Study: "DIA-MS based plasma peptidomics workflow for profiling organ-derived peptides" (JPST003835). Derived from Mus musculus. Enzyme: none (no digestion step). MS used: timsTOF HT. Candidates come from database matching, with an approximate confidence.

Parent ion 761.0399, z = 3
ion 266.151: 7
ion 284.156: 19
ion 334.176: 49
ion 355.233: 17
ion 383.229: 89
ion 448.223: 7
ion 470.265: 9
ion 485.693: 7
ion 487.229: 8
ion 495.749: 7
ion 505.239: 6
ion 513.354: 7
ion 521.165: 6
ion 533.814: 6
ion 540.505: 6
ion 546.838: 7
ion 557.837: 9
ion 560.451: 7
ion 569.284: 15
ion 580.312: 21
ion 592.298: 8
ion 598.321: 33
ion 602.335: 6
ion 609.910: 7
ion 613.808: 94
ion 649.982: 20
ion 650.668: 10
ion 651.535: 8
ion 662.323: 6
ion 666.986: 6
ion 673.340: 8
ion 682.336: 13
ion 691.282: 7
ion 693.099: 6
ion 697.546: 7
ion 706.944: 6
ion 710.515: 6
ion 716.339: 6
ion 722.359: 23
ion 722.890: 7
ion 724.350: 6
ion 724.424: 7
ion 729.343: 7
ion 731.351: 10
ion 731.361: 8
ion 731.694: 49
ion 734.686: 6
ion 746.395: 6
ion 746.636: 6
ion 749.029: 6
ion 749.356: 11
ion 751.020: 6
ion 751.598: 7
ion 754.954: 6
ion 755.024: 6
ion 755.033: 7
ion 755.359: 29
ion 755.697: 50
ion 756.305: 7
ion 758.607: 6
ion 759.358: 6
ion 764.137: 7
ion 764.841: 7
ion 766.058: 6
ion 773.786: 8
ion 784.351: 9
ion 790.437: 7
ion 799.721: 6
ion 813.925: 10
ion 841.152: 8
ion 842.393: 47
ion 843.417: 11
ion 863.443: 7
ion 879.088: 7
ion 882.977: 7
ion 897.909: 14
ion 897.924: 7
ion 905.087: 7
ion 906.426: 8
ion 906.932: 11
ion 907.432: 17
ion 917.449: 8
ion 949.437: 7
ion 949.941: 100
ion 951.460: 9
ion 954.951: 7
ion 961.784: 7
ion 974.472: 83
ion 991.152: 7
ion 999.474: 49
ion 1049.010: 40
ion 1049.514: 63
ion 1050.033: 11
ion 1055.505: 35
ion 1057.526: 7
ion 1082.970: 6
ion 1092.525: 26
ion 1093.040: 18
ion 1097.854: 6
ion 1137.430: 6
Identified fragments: 334.176: y3 | 448.223: y4 | 505.239: y5 | 749.356: y7 | 613.808: y11++ | 842.393: y16++ | 906.426: y17++ | 949.941: y18++ | 999.474: y19++ | 1049.010: y20++ | 1092.525: y21++ | 284.156: b3 | 383.229: b4 | 470.265: b5 | 598.321: b6 | 1055.505: b11 | 917.449: b18++ | 974.472: b19++ | 662.323: y12-H2O++ | 897.909: y17-NH3++ | 266.151: b3-H2O | 580.312: b6-H2O | 355.233: a4 | 755.033: prec-H2O+++ | 755.359: prec-NH3+++ | 755.697: prec-NH3+++ isotope | 906.932: y17++ isotope | 907.432: y17++ 2nd isotope | 1049.514: y20++ isotope
Interpretation: PSVVSQPASSDPHRSPFGNPFA
Estimated probability: 99%
Molecular formula: C101H149N29O32
Calculated monoisotopic mass: 2280.0923 Da
Backbone bonds with an ion: 11 of 21
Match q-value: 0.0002